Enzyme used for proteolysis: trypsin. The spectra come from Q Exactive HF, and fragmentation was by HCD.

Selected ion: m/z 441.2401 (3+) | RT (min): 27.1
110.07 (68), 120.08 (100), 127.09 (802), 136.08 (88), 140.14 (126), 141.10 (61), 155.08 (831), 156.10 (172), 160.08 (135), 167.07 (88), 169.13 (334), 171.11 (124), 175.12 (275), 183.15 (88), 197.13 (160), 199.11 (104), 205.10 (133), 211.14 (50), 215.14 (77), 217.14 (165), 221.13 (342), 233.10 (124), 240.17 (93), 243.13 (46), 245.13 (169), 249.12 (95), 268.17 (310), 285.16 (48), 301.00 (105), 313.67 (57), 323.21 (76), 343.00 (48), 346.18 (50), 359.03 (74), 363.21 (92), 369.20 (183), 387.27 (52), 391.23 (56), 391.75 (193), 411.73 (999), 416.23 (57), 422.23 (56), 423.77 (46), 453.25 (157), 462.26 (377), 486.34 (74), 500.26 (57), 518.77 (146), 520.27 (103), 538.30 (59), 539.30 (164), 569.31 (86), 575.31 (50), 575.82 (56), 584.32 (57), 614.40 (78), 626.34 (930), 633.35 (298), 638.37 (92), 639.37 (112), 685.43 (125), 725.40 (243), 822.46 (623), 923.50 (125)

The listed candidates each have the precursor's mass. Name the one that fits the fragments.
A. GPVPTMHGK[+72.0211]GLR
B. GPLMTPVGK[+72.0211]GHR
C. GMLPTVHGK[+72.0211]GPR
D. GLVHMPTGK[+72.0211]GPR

Candidate B.

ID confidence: probable
Peak assignments: {"imm. H": 110.07, "a2": 127.09, "b2": 155.08, "internal PV-CO": 169.13, "internal TP-CO": 171.11, "y1": 175.12, "internal PL-CO": 183.15, "internal PV": 197.13, "internal TP": 199.11, "internal MT-CO": 205.10, "internal PL": 211.14, "internal LM-CO": 217.14, "internal MT": 233.10, "a3": 240.17, "internal LM": 245.13, "b3": 268.17, "y4++": 285.16, "y5++": 313.67, "internal LMT": 346.18, "y6++": 363.21, "y3": 369.20, "y7++": 411.73, "y11+++": 422.23, "y8-H2O++": 453.25, "y8++": 462.26, "b5": 500.26, "y9-H2O++": 518.77, "y4": 569.31, "y10-H2O++": 575.31, "y10-H2O++ iso1": 575.82, "y10++": 584.32, "y5": 626.34, "y6": 725.40, "y7": 822.46, "y8": 923.50}